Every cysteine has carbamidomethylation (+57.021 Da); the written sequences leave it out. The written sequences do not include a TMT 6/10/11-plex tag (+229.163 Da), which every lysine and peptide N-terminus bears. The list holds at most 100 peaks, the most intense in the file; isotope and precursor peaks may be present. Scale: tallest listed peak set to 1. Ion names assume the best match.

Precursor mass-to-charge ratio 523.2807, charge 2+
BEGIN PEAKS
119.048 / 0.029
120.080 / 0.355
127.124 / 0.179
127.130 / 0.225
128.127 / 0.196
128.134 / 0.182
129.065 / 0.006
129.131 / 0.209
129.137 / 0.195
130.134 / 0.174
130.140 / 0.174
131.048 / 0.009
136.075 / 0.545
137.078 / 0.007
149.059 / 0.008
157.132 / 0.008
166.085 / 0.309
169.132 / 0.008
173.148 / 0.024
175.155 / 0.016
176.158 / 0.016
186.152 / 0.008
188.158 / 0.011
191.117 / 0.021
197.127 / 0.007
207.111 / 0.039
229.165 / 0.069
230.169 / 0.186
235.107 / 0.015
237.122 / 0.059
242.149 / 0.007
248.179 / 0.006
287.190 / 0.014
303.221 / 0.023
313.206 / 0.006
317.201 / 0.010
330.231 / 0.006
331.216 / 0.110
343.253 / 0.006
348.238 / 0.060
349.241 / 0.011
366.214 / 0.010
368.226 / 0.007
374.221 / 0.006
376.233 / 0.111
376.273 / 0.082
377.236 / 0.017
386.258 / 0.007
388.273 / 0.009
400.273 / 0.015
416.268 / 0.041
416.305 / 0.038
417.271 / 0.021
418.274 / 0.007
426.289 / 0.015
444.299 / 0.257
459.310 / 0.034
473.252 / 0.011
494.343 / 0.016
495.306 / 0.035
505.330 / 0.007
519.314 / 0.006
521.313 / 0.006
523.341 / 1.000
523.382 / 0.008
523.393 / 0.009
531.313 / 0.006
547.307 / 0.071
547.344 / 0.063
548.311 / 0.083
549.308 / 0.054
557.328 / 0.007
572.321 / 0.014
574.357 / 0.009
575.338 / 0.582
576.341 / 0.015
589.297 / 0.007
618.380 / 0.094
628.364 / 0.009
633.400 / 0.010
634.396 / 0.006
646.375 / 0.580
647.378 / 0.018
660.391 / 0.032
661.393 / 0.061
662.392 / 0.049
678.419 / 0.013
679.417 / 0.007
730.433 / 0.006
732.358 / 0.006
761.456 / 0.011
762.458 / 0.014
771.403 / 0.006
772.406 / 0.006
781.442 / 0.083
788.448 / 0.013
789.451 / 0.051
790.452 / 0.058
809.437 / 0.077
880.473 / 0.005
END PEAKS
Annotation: 166.085 y1, 237.122 y2, 331.216 b1, 444.299 b2, 575.338 b3, 646.375 b4, 809.437 b5, 880.473 b6, 426.289 b2-H2O, 557.328 b3-H2O, 628.364 b4-H2O, 303.221 a1, 416.305 a2, 547.344 a3, 618.380 a4, 781.442 a5, 207.111 int. AY-CO, 235.107 int. AY, 120.080 Imm-F, 136.075 Imm-Y, 230.169 tag ion, 127.124 reporter ion, 127.130 reporter ion, 128.127 reporter ion, 128.134 reporter ion, 129.131 reporter ion, 129.137 reporter ion, 130.134 reporter ion, 130.140 reporter ion, 137.078 Imm-Y isotope, 576.341 b3 isotope, 647.378 b4 isotope
Proposed peptide: TLMAYAF (confidence 0.99)
Modifications: only the fixed ones
Formula: C47[13C]4H77N8[15N]O12S
Calculated mass: 1044.5517 Da
Bonds covered: 6 of 6
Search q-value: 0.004
Observed mass: 1044.547 Da

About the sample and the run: Protease: trypsin. Precursors were fragmented using HCD.